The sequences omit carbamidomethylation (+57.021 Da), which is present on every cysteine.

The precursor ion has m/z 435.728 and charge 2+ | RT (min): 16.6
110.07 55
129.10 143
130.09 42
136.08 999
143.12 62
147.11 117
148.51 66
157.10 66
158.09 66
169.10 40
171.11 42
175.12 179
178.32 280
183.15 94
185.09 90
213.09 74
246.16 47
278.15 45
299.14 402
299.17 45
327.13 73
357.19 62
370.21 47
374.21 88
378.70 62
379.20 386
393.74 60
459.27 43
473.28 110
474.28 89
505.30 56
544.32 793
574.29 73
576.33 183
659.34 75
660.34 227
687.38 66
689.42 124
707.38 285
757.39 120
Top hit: YYAVQAR (99%)
Explained intensity: 55%; Bond coverage: 6 of 6; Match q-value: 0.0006; Precursor neutral mass: 869.441 Da; Order not fixed by the main ion series: none
Peaks accounted for:
| m/z | ion |
|---|---|
| 136.08 | Imm-Y |
| 143.12 | int(AV-CO) |
| 158.09 | y1-NH3 |
| 171.11 | int(AV) |
| 175.12 | y1 |
| 246.16 | y2 |
| 299.14 | a2 |
| 299.17 | int(AVQ) |
| 327.13 | b2 |
| 357.19 | y3-NH3 |
| 370.21 | int(AVQA) |
| 374.21 | y3 |
| 473.28 | y4 |
| 544.32 | y5 |
| 707.38 | y6 |

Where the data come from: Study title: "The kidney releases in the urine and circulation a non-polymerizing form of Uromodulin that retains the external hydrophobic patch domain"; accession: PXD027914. Conditions of this sample: organism: Homo sapiens; method: Orbitrap Fusion Lumos, trypsin digest, EThcD. The protease used was trypsin. Ion dissociation was performed by HCD.